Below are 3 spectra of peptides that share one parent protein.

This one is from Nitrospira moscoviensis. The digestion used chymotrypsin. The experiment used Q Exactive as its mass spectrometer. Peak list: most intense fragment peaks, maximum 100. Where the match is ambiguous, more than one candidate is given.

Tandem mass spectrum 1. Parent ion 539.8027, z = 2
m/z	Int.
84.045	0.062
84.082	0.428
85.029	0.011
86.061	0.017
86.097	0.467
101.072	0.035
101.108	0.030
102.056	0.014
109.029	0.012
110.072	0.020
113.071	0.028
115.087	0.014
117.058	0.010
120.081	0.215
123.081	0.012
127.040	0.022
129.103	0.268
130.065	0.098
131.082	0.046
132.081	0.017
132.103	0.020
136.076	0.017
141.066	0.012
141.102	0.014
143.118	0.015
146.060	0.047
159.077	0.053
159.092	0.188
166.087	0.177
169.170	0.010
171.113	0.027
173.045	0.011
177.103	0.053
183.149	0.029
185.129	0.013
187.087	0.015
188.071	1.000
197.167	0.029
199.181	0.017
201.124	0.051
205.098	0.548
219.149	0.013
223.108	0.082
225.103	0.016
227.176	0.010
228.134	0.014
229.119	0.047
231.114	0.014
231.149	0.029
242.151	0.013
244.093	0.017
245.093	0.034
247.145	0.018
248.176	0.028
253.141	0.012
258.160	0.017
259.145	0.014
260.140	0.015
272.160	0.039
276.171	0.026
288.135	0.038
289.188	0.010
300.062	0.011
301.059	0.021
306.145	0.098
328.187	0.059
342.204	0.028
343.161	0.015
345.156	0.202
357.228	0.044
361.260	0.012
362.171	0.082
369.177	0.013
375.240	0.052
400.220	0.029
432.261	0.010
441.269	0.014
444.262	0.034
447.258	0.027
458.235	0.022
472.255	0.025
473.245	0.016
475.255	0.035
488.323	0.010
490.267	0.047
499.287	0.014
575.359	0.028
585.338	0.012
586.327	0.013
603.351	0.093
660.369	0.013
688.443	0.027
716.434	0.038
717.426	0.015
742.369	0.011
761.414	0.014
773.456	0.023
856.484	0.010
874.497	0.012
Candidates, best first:
  KFVDLIGTW - almost certain
Fragment ions: 84.08 = Imm-K-NH3 | 86.10 = Imm-L/I | 101.11 = a1 | 120.08 = Imm-F | 159.09 = Imm-W | 187.09 = y1-H2O | 205.10 = y1 | 248.18 = a2 | 258.16 = b2-H2O | 259.15 = b2-NH3 | 272.16 = internal IGT | 276.17 = b2 | 288.14 = y2-H2O | 306.15 = y2 | 328.19 = internal VDL | 342.20 = internal DLI | 345.16 = y3-H2O | 357.23 = b3-H2O | 362.17 = internal FVD | 375.24 = b3 | 441.27 = internal VDLI | 472.26 = b4-H2O | 473.25 = b4-NH3 | 475.26 = internal FVDL | 490.27 = b4 | 575.36 = a5 | 585.34 = b5-H2O | 586.33 = b5-NH3 | 603.35 = b5 | 688.44 = a6 | 716.43 = b6 | 773.46 = b7 | 874.50 = b8

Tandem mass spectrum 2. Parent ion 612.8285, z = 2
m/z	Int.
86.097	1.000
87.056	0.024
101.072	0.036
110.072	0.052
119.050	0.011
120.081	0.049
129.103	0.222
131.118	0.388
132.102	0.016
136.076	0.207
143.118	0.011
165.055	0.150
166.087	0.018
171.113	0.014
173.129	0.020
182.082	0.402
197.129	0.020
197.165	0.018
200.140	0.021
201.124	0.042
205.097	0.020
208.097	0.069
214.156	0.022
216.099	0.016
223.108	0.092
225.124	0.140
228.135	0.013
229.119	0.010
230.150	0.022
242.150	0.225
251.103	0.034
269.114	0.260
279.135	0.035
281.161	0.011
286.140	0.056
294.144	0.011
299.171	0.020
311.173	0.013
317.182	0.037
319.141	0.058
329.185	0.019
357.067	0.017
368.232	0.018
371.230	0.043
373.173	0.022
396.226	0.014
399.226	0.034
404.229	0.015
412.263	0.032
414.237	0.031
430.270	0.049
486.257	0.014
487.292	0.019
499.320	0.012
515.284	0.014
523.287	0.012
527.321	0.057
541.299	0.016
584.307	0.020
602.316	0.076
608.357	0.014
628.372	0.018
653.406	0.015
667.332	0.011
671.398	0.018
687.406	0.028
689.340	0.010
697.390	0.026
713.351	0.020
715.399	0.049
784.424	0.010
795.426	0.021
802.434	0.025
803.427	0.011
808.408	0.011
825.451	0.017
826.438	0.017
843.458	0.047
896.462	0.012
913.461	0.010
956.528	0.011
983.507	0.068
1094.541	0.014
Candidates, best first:
  LQSTKLGDISY - almost certain
Fragment ions: 86.10 = Imm-L/I | 101.07 = Imm-Q | 136.08 = Imm-Y | 143.12 = internal LG-CO | 171.11 = internal LG | 173.13 = internal IS-CO | 182.08 = y1 | 201.12 = internal IS | 214.16 = a2 | 216.10 = internal QS | 225.12 = b2-NH3 | 229.12 = internal DI | 230.15 = internal TK | 242.15 = b2 | 251.10 = y2-H2O | 269.11 = y2 | 286.14 = internal LGD | 299.17 = internal STK-H2O | 311.17 = b3-H2O | 317.18 = internal STK | 329.19 = b3 | 373.17 = internal GDIS | 399.23 = internal LGDI | 414.24 = internal KLGD | 430.27 = internal STKL | 541.30 = b5-NH3 | 667.33 = y6 | 795.43 = y7 | 825.45 = b8-H2O | 826.44 = b8-NH3 | 843.46 = b8 | 983.51 = y9 | 1094.54 = y10-NH3

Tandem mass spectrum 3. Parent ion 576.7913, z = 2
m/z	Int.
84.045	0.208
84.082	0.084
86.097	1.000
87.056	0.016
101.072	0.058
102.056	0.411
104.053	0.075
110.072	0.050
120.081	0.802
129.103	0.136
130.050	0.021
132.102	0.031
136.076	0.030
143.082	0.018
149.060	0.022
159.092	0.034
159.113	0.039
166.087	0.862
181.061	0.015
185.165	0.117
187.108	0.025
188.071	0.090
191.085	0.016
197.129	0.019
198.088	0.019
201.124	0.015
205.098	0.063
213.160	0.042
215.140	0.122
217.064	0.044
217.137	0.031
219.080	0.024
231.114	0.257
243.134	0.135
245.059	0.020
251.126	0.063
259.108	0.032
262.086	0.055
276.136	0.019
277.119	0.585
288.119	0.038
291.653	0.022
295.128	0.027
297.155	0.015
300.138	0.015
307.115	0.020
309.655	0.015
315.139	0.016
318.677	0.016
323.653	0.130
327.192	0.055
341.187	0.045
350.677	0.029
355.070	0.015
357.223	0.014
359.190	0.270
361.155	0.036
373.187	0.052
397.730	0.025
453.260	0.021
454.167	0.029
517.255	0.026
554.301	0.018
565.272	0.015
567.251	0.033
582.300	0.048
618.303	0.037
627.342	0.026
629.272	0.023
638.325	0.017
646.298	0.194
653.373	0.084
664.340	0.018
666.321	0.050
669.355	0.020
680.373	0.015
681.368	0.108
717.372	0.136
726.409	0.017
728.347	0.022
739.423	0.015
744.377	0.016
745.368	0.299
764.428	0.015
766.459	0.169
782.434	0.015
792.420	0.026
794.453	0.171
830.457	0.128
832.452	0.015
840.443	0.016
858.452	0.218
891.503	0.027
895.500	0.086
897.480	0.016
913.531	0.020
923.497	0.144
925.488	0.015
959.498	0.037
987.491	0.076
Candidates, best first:
  M[Oxidation]NVREVLEF - almost certain
Fragment ions: 84.05 = Imm-E-H2O | 86.10 = Imm-L/I | 87.06 = Imm-N | 102.06 = Imm-E | 104.05 = Imm-M | 120.08 = Imm-F | 166.09 = y1 | 185.17 = internal VL-CO | 198.09 = b2-CH4SO | 213.16 = internal VL | 215.14 = internal LE-CO | 243.13 = internal LE | 245.06 = b2-NH3 | 262.09 = b2 | 277.12 = y2-H2O | 295.13 = y2 | 297.16 = b3-CH4SO | 315.14 = b5-NH3++ | 323.65 = b5++ | 361.16 = b3 | 373.19 = b6++ | 453.26 = b4-CH4SO | 517.26 = b4 | 582.30 = b5-CH4SO | 618.30 = a5 | 629.27 = b5-NH3 | 646.30 = b5 | 681.37 = b6-CH4SO | 717.37 = a6 | 728.35 = b6-NH3 | 745.37 = b6 | 792.42 = y6 | 794.45 = b7-CH4SO | 830.46 = a7 | 840.44 = b7-H2O | 858.45 = b7 | 891.50 = y7 | 923.50 = b8-CH4SO | 959.50 = a8 | 987.49 = b8

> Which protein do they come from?
Glutamine synthetase (glnA, A0A0K2G9R8).

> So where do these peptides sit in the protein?
MNVREVLEF (1-9), KFVDLIGTW (21-29), LQSTKLGDISY (116-126).

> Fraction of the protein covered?
Of the 469 residues in the protein, the peptides cover 29, or 6%.